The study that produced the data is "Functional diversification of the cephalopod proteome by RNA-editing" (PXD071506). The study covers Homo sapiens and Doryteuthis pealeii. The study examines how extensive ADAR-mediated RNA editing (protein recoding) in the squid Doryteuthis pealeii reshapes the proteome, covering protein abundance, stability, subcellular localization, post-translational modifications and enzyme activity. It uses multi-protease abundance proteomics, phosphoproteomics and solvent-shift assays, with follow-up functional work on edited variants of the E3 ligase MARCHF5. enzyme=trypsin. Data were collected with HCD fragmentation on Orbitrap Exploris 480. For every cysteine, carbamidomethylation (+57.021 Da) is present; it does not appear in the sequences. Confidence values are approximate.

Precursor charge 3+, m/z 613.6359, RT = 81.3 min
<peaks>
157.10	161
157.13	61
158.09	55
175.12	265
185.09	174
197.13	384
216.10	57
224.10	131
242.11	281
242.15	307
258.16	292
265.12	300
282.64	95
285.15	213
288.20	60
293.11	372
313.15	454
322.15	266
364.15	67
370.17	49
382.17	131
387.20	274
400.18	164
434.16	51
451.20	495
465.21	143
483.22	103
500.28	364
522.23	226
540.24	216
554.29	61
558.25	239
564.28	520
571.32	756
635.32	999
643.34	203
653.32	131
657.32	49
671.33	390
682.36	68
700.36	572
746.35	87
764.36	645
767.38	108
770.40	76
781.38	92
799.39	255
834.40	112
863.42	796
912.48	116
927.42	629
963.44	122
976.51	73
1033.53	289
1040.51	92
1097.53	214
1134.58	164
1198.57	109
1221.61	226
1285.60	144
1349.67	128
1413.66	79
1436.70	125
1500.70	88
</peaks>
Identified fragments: 635.32 y5; 863.42 y7-64; 571.32 y5-64; 764.36 y6; 927.42 y7; 700.36 y6-64; 564.28 y4; 451.20 y3; 313.15 int. PSGA; 500.28 y4-64; 242.15 b3; 258.16 y2-64; 1033.53 y9-64; 242.11 int. PSG; 387.20 y3-64; 322.15 y2; 175.12 y1; 799.39 b10; 1221.61 y11-64; 1097.53 y9; 400.18 int. PSGAS; 1134.58 y10-64; 1285.60 y11; 224.10 int. PSG-18; 1349.67 y13-64; 1436.70 y14-64; 912.48 b11; 1198.57 y10; 282.64 y4^2; 1040.51 y8; 781.38 b10-18; 1500.70 y14; 746.35 y6-18; 1413.66 y13; 976.51 y8-64; 364.15 int. YEA; 554.29 b7; 216.10 int. SGA; 158.09 y1-17; 434.16 y3-17
Best candidate: AAVPSGASTGIYEALEM(ox)R
Confidence in the match: secure, 99%
Elemental formula: C78H127N21O28S
Monoisotopic mass: 1837.8880 Da
Precursor error: -1.2 ppm
Protein match: Enolase (O02654)
Precursor neutral mass: 1837.886 Da
Order taken from the database: A1-V3, G6-A7